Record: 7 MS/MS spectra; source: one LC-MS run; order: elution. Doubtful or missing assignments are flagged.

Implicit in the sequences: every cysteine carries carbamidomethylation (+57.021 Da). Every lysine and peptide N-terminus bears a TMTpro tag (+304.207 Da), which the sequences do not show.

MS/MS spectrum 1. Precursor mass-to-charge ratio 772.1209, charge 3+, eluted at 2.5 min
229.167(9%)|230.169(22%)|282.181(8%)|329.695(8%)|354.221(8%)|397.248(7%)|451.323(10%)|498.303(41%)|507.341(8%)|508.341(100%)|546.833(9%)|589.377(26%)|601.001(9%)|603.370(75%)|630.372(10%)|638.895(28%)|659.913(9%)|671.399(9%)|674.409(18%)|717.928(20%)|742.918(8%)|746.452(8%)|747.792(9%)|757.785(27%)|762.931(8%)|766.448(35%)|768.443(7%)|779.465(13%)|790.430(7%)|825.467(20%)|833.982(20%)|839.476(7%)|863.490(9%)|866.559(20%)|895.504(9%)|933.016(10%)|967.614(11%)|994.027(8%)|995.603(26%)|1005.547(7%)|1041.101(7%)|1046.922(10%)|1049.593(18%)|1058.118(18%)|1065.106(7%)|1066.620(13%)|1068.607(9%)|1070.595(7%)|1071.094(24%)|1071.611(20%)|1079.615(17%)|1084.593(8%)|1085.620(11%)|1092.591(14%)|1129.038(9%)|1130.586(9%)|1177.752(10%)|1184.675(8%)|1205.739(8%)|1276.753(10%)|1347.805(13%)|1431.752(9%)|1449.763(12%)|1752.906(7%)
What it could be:
- EKEPIAASTN(+0.98)RGK [probable, 90%]
Precursor mass error: -2.8 ppm
Species: Homo sapiens
Neutral mass: 2313.341 Da
Residues the ladder does not order: E1-K2, N10-R11
Annotated peaks:
229.167(9%) unassigned|230.169(22%) unassigned|282.181(8%) int. PIA|329.695(8%) unassigned|354.221(8%) unassigned|397.248(7%) unassigned|451.323(10%) y1|498.303(41%) b3++|507.341(8%) unassigned|508.341(100%) y2|546.833(9%) b4++|589.377(26%) unassigned|601.001(9%) unassigned|603.370(75%) b5++|630.372(10%) b6-NH3++|638.895(28%) b6++|659.913(9%) unassigned|671.399(9%) unassigned|674.409(18%) b7++|717.928(20%) b8++|742.918(8%) unassigned|746.452(8%) unassigned|747.792(9%) unassigned|757.785(27%) unassigned|762.931(8%) unassigned|766.448(35%) precursor-NH3+++|768.443(7%) b9++|779.465(13%) y4|790.430(7%) unassigned|825.467(20%) unassigned|833.982(20%) unassigned|839.476(7%) unassigned|863.490(9%) y5-NH3|866.559(20%) b2|895.504(9%) b11-NH3++|933.016(10%) unassigned|967.614(11%) a3|994.027(8%) unassigned|995.603(26%) b3|1005.547(7%) unassigned|1041.101(7%) unassigned|1046.922(10%) unassigned|1049.593(18%) unassigned|1058.118(18%) unassigned|1065.106(7%) unassigned|1066.620(13%) unassigned|1068.607(9%) unassigned|1070.595(7%) unassigned|1071.094(24%) unassigned|1071.611(20%) unassigned|1079.615(17%) unassigned|1084.593(8%) unassigned|1085.620(11%) unassigned|1092.591(14%) y8-NH3|1129.038(9%) unassigned|1130.586(9%) unassigned|1177.752(10%) unassigned|1184.675(8%) unassigned|1205.739(8%) b5|1276.753(10%) b6|1347.805(13%) b7|1431.752(9%) y11-NH3|1449.763(12%) unassigned|1752.906(7%) unassigned

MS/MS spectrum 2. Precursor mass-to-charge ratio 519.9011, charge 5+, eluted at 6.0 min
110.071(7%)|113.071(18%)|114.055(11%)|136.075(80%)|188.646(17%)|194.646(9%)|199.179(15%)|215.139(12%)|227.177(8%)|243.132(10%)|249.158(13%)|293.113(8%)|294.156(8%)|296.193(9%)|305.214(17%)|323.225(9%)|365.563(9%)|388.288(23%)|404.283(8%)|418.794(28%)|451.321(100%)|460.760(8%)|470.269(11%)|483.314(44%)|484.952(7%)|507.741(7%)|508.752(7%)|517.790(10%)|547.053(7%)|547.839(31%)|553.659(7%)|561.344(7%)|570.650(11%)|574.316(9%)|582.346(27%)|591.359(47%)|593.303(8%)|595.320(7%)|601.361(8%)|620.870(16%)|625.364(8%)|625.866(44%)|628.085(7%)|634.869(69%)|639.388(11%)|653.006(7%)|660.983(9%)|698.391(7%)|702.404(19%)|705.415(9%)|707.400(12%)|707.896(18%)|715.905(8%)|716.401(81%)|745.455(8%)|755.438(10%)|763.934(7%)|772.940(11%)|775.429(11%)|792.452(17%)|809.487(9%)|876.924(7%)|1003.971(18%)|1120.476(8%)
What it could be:
- VKEESSYILESNR(+0.98)K [probable, 95%]
- VKEESSYILESN(+0.98)RK [outside chance, 5%]
The doubt is over which residue is modified.
Precursor mass error: -1.8 ppm
Species: Homo sapiens
Neutral mass: 2594.469 Da
Residues the ladder does not order: L9-E10, S11-R13
Annotated peaks under the best match:
110.071(7%) unassigned|113.071(18%) unassigned|114.055(11%) unassigned|136.075(80%) imm(Y)|188.646(17%) unassigned|194.646(9%) unassigned|199.179(15%) int. IL-CO|215.139(12%) int. LE-CO|227.177(8%) int. IL|243.132(10%) int. LE|249.158(13%) unassigned|293.113(8%) unassigned|294.156(8%) unassigned|296.193(9%) y2-NH3++|305.214(17%) cleaved tag|323.225(9%) unassigned|365.563(9%) unassigned|388.288(23%) unassigned|404.283(8%) b1|418.794(28%) b2++|451.321(100%) y1|460.760(8%) y5-H2O++|470.269(11%) unassigned|483.314(44%) b3++|484.952(7%) unassigned|507.741(7%) unassigned|508.752(7%) unassigned|517.790(10%) y6-NH3++|547.053(7%) unassigned|547.839(31%) b4++|553.659(7%) unassigned|561.344(7%) unassigned|570.650(11%) unassigned|574.316(9%) unassigned|582.346(27%) b5-H2O++|591.359(47%) b5++|593.303(8%) unassigned|595.320(7%) unassigned|601.361(8%) unassigned|620.870(16%) unassigned|625.364(8%) unassigned|625.866(44%) b6-H2O++|628.085(7%) unassigned|634.869(69%) b6++|639.388(11%) unassigned|653.006(7%) unassigned|660.983(9%) unassigned|698.391(7%) unassigned|702.404(19%) unassigned|705.415(9%) y3-NH3|707.400(12%) b7-H2O++|707.896(18%) y9++|715.905(8%) unassigned|716.401(81%) b7++|745.455(8%) unassigned|755.438(10%) unassigned|763.934(7%) b8-H2O++|772.940(11%) b8++|775.429(11%) unassigned|792.452(17%) y4-NH3|809.487(9%) y4|876.924(7%) unassigned|1003.971(18%) unassigned|1120.476(8%) unassigned

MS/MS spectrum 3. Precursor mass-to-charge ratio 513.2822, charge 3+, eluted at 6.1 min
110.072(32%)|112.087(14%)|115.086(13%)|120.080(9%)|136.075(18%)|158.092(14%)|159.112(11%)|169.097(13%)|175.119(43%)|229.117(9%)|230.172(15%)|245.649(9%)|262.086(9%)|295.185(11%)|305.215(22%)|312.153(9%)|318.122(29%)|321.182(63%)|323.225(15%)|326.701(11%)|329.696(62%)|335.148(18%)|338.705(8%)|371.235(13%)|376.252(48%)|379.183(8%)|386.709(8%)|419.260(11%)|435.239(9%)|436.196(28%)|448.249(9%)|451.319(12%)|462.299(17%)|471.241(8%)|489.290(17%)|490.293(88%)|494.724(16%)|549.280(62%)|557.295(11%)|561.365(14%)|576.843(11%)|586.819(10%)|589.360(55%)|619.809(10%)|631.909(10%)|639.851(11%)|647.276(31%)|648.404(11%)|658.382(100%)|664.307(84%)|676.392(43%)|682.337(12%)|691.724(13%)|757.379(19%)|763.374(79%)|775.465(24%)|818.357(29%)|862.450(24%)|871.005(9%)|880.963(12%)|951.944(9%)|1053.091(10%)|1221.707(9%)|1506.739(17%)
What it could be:
- ANVSVVDLTCR [secure, 99%]
Precursor mass error: -0.5 ppm
Species: Homo sapiens
Neutral mass: 1536.825 Da
Residues the ladder does not order: none
Annotated peaks:
110.072(32%) unassigned|112.087(14%) imm(R-NH3)|115.086(13%) unassigned|120.080(9%) unassigned|136.075(18%) unassigned|158.092(14%) y1-NH3|159.112(11%) unassigned|169.097(13%) unassigned|175.119(43%) y1|229.117(9%) int. DL|230.172(15%) unassigned|245.649(9%) unassigned|262.086(9%) int. TC|295.185(11%) unassigned|305.215(22%) cleaved tag|312.153(9%) unassigned|318.122(29%) y2-NH3|321.182(63%) unassigned|323.225(15%) unassigned|326.701(11%) unassigned|329.696(62%) unassigned|335.148(18%) y2|338.705(8%) unassigned|371.235(13%) unassigned|376.252(48%) b1|379.183(8%) unassigned|386.709(8%) unassigned|419.260(11%) unassigned|435.239(9%) unassigned|436.196(28%) y3|448.249(9%) unassigned|451.319(12%) unassigned|462.299(17%) a2|471.241(8%) unassigned|489.290(17%) unassigned|490.293(88%) b2|494.724(16%) unassigned|549.280(62%) y4|557.295(11%) unassigned|561.365(14%) a3|576.843(11%) unassigned|586.819(10%) unassigned|589.360(55%) b3|619.809(10%) unassigned|631.909(10%) unassigned|639.851(11%) unassigned|647.276(31%) y5-NH3|648.404(11%) unassigned|658.382(100%) b4-H2O|664.307(84%) y5|676.392(43%) b4|682.337(12%) unassigned|691.724(13%) unassigned|757.379(19%) unassigned|763.374(79%) y6|775.465(24%) b5|818.357(29%) unassigned|862.450(24%) y7|871.005(9%) unassigned|880.963(12%) unassigned|951.944(9%) unassigned|1053.091(10%) unassigned|1221.707(9%) unassigned|1506.739(17%) unassigned

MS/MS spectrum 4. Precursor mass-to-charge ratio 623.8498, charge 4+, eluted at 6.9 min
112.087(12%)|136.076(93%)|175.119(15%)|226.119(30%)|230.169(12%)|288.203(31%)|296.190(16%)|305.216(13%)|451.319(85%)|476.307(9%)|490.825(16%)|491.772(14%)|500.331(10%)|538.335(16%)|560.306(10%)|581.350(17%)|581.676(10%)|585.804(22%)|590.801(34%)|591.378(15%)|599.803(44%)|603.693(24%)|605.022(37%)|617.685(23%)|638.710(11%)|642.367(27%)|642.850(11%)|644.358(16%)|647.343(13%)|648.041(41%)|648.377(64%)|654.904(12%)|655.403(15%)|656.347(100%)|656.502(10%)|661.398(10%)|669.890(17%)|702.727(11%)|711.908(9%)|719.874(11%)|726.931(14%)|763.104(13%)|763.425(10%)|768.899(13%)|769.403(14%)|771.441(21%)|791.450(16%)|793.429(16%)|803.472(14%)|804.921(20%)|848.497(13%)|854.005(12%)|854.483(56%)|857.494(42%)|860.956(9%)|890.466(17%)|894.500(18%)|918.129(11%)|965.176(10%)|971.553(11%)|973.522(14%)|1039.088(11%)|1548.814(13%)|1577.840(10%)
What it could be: unassigned
Neutral mass: 2491.370 Da

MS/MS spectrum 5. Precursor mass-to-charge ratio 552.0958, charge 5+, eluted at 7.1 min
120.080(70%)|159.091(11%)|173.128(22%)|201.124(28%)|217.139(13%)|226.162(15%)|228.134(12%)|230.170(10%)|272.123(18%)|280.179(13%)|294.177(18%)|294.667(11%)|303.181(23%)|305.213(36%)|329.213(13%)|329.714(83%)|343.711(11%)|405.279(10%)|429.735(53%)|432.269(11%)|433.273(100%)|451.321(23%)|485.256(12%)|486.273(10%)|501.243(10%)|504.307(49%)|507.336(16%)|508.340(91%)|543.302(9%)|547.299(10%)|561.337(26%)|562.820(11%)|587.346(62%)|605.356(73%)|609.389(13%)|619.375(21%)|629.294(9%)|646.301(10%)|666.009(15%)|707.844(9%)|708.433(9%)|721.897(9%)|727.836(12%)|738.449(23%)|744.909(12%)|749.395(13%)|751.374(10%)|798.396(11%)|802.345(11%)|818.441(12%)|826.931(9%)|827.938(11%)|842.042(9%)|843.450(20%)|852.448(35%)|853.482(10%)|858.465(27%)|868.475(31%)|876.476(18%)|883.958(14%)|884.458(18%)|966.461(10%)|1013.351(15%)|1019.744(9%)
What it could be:
- QATVGDINTERP(+15.99)GMLDFT(-18.01)GK [outside chance, 20%]
- QATVGDINTERPGM(+15.99)LD(-18.01)FTGK [outside chance, 15%]
- QAT(-18.01)VGDINTERPGM(+15.99)LDFTGK [outside chance, 15%]
- QATVGD(-18.01)INTERPGM(+15.99)LDFTGK [outside chance, 10%]
- another sequence or form [uncertain, 40%]
The doubt is over which residue is modified.
Neutral mass: 2755.443 Da
Annotated peaks under the best match:
120.080(70%) imm(F)|159.091(11%) unassigned|173.128(22%) int. TV-CO|201.124(28%) int. TV|217.139(13%) unassigned|226.162(15%) y1++|228.134(12%) int. IN|230.170(10%) unassigned|272.123(18%) int. VGD|280.179(13%) unassigned|294.177(18%) unassigned|294.667(11%) unassigned|303.181(23%) unassigned|305.213(36%) cleaved tag|329.213(13%) unassigned|329.714(83%) unassigned|343.711(11%) unassigned|405.279(10%) a1|429.735(53%) unassigned|432.269(11%) unassigned|433.273(100%) b1|451.321(23%) y1|485.256(12%) unassigned|486.273(10%) unassigned|501.243(10%) int. NTER|504.307(49%) b2|507.336(16%) unassigned|508.340(91%) y2|543.302(9%) unassigned|547.299(10%) unassigned|561.337(26%) unassigned|562.820(11%) unassigned|587.346(62%) b3-H2O|605.356(73%) b3|609.389(13%) unassigned|619.375(21%) unassigned|629.294(9%) unassigned|646.301(10%) unassigned|666.009(15%) y15+++|707.844(9%) unassigned|708.433(9%) unassigned|721.897(9%) unassigned|727.836(12%) unassigned|738.449(23%) y4|744.909(12%) unassigned|749.395(13%) unassigned|751.374(10%) unassigned|798.396(11%) unassigned|802.345(11%) unassigned|818.441(12%) y12-H2O++|826.931(9%) unassigned|827.938(11%) unassigned|842.042(9%) unassigned|843.450(20%) unassigned|852.448(35%) unassigned|853.482(10%) y5|858.465(27%) b6-H2O|868.475(31%) unassigned|876.476(18%) b6|883.958(14%) unassigned|884.458(18%) y13++|966.461(10%) unassigned|1013.351(15%) unassigned|1019.744(9%) unassigned

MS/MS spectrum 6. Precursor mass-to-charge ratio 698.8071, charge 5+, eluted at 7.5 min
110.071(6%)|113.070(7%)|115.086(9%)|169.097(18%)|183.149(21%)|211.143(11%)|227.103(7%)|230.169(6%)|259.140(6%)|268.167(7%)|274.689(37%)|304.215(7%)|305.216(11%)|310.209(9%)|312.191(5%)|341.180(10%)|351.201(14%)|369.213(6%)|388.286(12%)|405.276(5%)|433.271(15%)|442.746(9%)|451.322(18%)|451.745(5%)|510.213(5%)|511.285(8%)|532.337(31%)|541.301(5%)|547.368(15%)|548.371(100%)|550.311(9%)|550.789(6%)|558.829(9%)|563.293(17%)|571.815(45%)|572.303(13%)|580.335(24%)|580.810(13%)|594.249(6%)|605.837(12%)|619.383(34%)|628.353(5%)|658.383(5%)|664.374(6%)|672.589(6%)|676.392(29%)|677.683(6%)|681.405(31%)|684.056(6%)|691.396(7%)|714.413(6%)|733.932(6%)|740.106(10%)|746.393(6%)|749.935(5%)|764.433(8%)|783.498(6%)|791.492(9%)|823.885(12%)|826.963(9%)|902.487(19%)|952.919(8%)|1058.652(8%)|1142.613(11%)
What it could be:
- QVSGPERTIPITREEKPAVTAAPK via the M+2 peak [probable, 90%]
Species: Homo sapiens
Neutral mass: 3488.999 Da (M+2 peak)
Residues the ladder does not order: S3-G4, P5-E6, R7-K16, P17-V19, T20-A21
Annotated peaks:
110.071(6%) unassigned|113.070(7%) unassigned|115.086(9%) unassigned|169.097(18%) int. PA|183.149(21%) int. IP-CO|211.143(11%) int. IP|227.103(7%) int. PE|230.169(6%) unassigned|259.140(6%) unassigned|268.167(7%) unassigned|274.689(37%) y2++|304.215(7%) unassigned|305.216(11%) cleaved tag|310.209(9%) y3++|312.191(5%) int. TIP|341.180(10%) int. VSGP|351.201(14%) unassigned|369.213(6%) int. PAVT|388.286(12%) unassigned|405.276(5%) a1|433.271(15%) b1|442.746(9%) unassigned|451.322(18%) y1|451.745(5%) unassigned|510.213(5%) unassigned|511.285(8%) int. PAVTAA|532.337(31%) b2|541.301(5%) unassigned|547.368(15%) unassigned|548.371(100%) y2|550.311(9%) unassigned|550.789(6%) unassigned|558.829(9%) unassigned|563.293(17%) unassigned|571.815(45%) b8-NH3++|572.303(13%) unassigned|580.335(24%) unassigned|580.810(13%) unassigned|594.249(6%) unassigned|605.837(12%) unassigned|619.383(34%) unassigned|628.353(5%) b9-NH3++|658.383(5%) b4-H2O|664.374(6%) unassigned|672.589(6%) unassigned|676.392(29%) b4|677.683(6%) unassigned|681.405(31%) unassigned|684.056(6%) unassigned|691.396(7%) int. EEK|714.413(6%) unassigned|733.932(6%) unassigned|740.106(10%) unassigned|746.393(6%) unassigned|749.935(5%) unassigned|764.433(8%) unassigned|783.498(6%) unassigned|791.492(9%) y5|823.885(12%) unassigned|826.963(9%) unassigned|902.487(19%) b6|952.919(8%) unassigned|1058.652(8%) y8|1142.613(11%) b8-NH3

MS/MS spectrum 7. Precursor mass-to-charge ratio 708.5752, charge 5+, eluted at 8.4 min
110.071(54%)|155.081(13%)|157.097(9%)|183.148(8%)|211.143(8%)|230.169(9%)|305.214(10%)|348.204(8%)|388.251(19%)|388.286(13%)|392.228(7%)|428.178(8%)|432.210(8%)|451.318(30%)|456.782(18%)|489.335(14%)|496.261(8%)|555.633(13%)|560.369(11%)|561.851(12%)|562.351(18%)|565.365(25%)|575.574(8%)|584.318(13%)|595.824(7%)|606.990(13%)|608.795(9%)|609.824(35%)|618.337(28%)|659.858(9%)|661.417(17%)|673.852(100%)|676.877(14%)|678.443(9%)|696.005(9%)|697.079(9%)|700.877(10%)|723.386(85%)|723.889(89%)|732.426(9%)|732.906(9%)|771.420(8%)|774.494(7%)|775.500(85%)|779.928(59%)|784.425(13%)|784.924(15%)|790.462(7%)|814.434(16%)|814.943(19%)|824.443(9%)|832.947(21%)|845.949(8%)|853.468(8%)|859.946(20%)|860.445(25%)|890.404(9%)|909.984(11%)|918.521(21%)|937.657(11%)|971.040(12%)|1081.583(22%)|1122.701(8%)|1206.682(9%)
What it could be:
- LAATEQYHQVLCPGPSQDDPLHPLNK via the M+2 peak [secure, 99%]
Species: Homo sapiens
Neutral mass: 3537.840 Da (M+2 peak)
Residues the ladder does not order: L1-A2, P13-G14, S16-Q17, P20-L21
Annotated peaks:
110.071(54%) imm(H)|155.081(13%) int. PG|157.097(9%) unassigned|183.148(8%) int. PL-CO|211.143(8%) int. PL|230.169(9%) unassigned|305.214(10%) cleaved tag|348.204(8%) int. PLH|388.251(19%) y4++|388.286(13%) unassigned|392.228(7%) unassigned|428.178(8%) int. PSQD|432.210(8%) unassigned|451.318(30%) y1|456.782(18%) y5++|489.335(14%) b2|496.261(8%) unassigned|555.633(13%) y12+++|560.369(11%) b3|561.851(12%) y7++|562.351(18%) y7++ 13C|565.365(25%) y2|575.574(8%) unassigned|584.318(13%) unassigned|595.824(7%) unassigned|606.990(13%) y14+++|608.795(9%) unassigned|609.824(35%) b8++|618.337(28%) unassigned|659.858(9%) unassigned|661.417(17%) b4|673.852(100%) b9++|676.877(14%) y9++|678.443(9%) y3|696.005(9%) unassigned|697.079(9%) unassigned|700.877(10%) unassigned|723.386(85%) b10++|723.889(89%) b10++ 13C|732.426(9%) unassigned|732.906(9%) unassigned|771.420(8%) b11-NH3++|774.494(7%) unassigned|775.500(85%) y4|779.928(59%) b11++|784.425(13%) y11++|784.924(15%) y11++ 13C|790.462(7%) b5|814.434(16%) unassigned|814.943(19%) unassigned|824.443(9%) y12-NH3++|832.947(21%) y12++|845.949(8%) unassigned|853.468(8%) unassigned|859.946(20%) b12++|860.445(25%) b12++ 13C|890.404(9%) unassigned|909.984(11%) y14++|918.521(21%) b6|937.657(11%) unassigned|971.040(12%) unassigned|1081.583(22%) b7|1122.701(8%) y7|1206.682(9%) unassigned

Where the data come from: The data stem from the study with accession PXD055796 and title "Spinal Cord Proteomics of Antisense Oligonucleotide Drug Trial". Sample organism: Homo sapiens. Recorded for this sample: run type: fraction series; material: spinal cord tissue; extract: high-pH reversed-phase peptide fraction; fraction: 87. Proteins were subjected to digestion with trypsin. Instrument: Orbitrap Astral, HCD.